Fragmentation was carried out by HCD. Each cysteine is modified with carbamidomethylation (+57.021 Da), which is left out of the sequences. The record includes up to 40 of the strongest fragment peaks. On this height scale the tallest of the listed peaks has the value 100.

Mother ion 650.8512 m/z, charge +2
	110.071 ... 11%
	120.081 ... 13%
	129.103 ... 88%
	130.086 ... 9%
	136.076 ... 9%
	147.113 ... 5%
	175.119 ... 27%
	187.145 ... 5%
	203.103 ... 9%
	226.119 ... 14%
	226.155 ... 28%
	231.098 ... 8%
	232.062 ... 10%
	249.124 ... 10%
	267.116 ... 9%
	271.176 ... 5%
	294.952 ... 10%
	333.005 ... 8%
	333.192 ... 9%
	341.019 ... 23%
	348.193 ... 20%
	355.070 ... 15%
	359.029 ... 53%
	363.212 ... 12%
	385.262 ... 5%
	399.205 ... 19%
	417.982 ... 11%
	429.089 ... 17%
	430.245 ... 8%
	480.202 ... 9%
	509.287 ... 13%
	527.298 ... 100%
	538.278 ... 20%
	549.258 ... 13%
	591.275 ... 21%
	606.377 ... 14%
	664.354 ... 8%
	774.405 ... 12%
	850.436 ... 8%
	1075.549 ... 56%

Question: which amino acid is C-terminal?
Lysine, written K.

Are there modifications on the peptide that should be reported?
No.

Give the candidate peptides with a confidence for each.
1) PKPQWHPPWK (confidence 0.99)

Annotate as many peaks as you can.
imm H = 110.071 | y1-H2O = 129.103 | y1-NH3 = 130.086 | y1 = 147.113 | b2 = 226.155 | y2 = 333.192 | y3 = 430.245 | y4-H2O = 509.287 | y4 = 527.298 | y8(2+) = 538.278 | internal-PQWH = 549.258 | y5 = 664.354 | b6 = 774.405 | y6 = 850.436 | y8 = 1075.549